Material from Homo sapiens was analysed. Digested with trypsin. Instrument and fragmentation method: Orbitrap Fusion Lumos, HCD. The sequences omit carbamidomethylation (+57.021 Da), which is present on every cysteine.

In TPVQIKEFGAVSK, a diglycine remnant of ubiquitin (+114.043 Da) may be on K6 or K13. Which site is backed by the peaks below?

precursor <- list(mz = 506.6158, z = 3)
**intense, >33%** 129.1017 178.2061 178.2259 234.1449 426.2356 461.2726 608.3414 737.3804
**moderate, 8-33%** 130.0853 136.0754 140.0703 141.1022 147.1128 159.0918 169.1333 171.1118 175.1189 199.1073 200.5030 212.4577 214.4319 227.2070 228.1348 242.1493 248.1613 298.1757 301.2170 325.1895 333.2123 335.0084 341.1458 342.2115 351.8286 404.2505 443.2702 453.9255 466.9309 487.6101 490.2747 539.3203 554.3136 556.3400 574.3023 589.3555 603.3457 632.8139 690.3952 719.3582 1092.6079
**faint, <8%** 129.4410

The ion evidence from y2 at 234.1449, y5 at 461.2726 and y6 at 608.3414 matches a modified K6 and not a modification on K13. The site turns out to be K6: TPVQIK(+114.04)EFGAVSK.

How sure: 99%
Peaks accounted for: y1-H2O at 129.1017, y1-NH3 at 130.0853, y1 at 147.1128, a2 at 171.1118, b2 at 199.1073, internal VQ at 228.1348, y2 at 234.1449, internal QI at 242.1493, b3 at 298.1757, internal PVQ at 325.1895, y3 at 333.2123, y4 at 404.2505, b4 at 426.2356, y5 at 461.2726, b5 at 539.3203, y6 at 608.3414, y7 at 737.3804, y9 at 1092.6079